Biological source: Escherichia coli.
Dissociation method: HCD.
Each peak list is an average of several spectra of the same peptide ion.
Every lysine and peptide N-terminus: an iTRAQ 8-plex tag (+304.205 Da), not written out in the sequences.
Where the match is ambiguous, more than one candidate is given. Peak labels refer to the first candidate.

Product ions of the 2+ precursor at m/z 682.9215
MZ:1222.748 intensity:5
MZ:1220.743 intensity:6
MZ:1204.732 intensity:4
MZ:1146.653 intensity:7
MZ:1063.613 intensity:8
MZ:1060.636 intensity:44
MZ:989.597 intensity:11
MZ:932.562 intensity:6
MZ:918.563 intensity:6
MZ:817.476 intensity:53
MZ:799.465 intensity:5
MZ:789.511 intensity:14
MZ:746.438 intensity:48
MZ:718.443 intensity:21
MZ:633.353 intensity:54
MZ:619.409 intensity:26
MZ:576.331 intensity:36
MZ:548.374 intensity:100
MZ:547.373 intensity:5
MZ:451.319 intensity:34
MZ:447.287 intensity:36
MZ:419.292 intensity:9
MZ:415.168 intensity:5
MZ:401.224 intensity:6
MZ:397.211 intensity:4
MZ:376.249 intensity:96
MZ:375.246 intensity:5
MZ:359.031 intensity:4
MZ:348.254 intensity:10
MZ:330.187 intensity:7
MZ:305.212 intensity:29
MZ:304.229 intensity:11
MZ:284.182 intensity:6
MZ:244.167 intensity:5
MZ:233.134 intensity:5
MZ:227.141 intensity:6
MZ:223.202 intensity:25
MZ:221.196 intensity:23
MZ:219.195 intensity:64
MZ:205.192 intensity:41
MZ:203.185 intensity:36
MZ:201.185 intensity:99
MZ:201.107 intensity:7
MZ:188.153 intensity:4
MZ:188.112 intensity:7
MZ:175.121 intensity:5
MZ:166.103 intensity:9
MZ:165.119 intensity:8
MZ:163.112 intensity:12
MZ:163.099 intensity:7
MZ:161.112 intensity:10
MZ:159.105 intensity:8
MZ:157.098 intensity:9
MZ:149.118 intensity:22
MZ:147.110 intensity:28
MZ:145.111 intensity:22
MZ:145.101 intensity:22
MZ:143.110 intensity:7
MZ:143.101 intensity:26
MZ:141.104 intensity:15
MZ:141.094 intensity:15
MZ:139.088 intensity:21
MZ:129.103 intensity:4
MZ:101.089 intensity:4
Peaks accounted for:
451.319: y1
548.374: y2
619.409: y3
789.511: y5
918.563: y6
989.597: y7
376.249: b1
447.287: b2
576.331: b3
633.353: b4
746.438: b5
817.476: b6
799.465: b6-H2O
348.254: a1
419.292: a2
718.443: a5
305.212: whole tag
Candidates, best first:
#1 AAEGIAPK (99%)
Mods: only the fixed ones
Monoisotopic mass: 1363.8285 Da
Source protein: Aconitate hydratase B (acnB, P36683)
Protein positions: 13-20
Stretches of unproven order: none